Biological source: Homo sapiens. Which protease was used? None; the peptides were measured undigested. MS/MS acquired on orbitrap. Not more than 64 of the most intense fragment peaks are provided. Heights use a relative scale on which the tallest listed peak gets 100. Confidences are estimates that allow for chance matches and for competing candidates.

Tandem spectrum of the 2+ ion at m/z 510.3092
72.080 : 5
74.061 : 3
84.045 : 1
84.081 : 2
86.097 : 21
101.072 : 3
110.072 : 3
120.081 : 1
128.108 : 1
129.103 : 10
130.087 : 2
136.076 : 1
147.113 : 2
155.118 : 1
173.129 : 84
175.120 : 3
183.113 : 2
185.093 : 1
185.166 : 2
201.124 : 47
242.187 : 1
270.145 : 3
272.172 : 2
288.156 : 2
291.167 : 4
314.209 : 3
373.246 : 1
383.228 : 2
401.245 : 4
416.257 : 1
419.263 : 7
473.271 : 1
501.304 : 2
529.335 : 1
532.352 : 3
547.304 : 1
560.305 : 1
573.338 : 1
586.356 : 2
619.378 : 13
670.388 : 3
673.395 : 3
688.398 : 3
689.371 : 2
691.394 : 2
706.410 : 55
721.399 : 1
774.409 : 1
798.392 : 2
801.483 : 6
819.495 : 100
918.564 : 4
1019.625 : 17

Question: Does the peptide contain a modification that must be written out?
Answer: None.

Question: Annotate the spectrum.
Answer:
819.495 y8
173.129 a2
706.410 y7
201.124 b2
86.097 immonium L/I
619.378 y6
129.103 y1-H2O
419.263 y4
801.483 y8-H2O
72.080 immonium V
291.167 y3
918.564 y9
270.145 int ISS-H2O
688.398 y7-H2O
74.061 a1
314.209 b3
532.352 y5
383.228 b4-H2O
84.081 immonium K-NH3
501.304 precursor-H2O^2
288.156 int ISS
147.113 y1
183.113 b2-H2O
130.087 y1-NH3
242.187 int IK

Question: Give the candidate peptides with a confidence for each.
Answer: TVISSIKGSK (99%)